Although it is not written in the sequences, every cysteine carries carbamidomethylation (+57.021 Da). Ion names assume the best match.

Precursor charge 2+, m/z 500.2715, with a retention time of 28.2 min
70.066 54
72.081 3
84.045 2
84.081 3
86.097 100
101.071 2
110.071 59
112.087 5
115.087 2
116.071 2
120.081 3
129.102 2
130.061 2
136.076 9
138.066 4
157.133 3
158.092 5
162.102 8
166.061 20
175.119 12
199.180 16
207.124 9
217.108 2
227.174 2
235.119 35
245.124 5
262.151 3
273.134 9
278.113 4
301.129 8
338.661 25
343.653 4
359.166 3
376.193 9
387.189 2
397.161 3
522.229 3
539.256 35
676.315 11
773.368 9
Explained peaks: 175.119 (y1+), 262.151 (y2+), 376.193 (y3+), 539.256 (y4+), 676.315 (y5+), 338.661 (y5++), 773.368 (y6+), 387.189 (y6++), 227.174 (b2+), 158.092 (y1-NH3+), 245.124 (y2-NH3+), 359.166 (y3-NH3+), 522.229 (y4-NH3+), 199.180 (a2+), 207.124 (internal-PH-CO), 235.119 (internal-PH), 273.134 (internal-HY-CO), 278.113 (internal-YN), 301.129 (internal-HY), 70.066 (immonium P), 86.097 (immonium L/I), 110.071 (immonium H), 112.087 (immonium R-NH3), 136.076 (immonium Y)
Hits:
1) LLPHYNSR - low, 50%
2) ILPHYNSR - low, 50%
Mass alone cannot separate the I and L versions.
Neutral mass: 998.528 Da

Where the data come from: Protease: trypsin. Fragmentation | HCD.